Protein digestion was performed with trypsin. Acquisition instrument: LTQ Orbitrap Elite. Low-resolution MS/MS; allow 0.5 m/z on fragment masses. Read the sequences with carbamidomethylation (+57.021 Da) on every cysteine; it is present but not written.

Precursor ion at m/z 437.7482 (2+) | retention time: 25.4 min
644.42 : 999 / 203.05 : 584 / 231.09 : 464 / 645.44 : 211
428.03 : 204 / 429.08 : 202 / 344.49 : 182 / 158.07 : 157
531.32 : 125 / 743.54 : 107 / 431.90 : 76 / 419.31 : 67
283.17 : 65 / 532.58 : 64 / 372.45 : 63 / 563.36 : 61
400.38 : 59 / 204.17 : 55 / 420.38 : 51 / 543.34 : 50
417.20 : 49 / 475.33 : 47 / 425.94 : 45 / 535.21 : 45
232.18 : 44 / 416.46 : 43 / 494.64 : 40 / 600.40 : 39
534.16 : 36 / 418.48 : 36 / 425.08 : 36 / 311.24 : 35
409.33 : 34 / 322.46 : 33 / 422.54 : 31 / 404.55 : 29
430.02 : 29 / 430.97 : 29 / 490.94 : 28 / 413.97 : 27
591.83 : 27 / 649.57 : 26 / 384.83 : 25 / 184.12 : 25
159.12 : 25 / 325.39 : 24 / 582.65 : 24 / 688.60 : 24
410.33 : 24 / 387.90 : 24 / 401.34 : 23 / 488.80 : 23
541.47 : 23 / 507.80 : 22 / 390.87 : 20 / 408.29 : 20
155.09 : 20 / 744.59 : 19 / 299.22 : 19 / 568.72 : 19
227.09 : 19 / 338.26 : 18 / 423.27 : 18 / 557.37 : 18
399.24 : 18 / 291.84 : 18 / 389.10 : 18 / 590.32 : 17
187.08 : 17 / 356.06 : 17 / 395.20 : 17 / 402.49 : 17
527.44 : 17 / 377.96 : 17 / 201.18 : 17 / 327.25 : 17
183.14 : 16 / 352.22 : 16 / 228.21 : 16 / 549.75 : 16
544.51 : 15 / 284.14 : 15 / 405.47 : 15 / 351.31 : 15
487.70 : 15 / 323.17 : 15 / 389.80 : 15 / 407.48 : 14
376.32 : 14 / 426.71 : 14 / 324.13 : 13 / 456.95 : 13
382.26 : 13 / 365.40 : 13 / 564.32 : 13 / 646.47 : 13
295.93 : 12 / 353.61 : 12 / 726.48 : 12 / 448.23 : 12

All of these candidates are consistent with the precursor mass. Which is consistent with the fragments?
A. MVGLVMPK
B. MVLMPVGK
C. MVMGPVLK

Candidate B: MVLMPVGK. Matched ions (b and y): 6 for A, 10 for B and 7 for C.

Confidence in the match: very likely
Marked peaks: [(203.05, "a2"), (204.17, "y2"), (231.09, "b2"), (400.38, "y4"), (475.33, "b4"), (531.32, "y5"), (644.42, "y6"), (645.44, "y6 M+1"), (743.54, "y7"), (744.59, "y7 M+1")]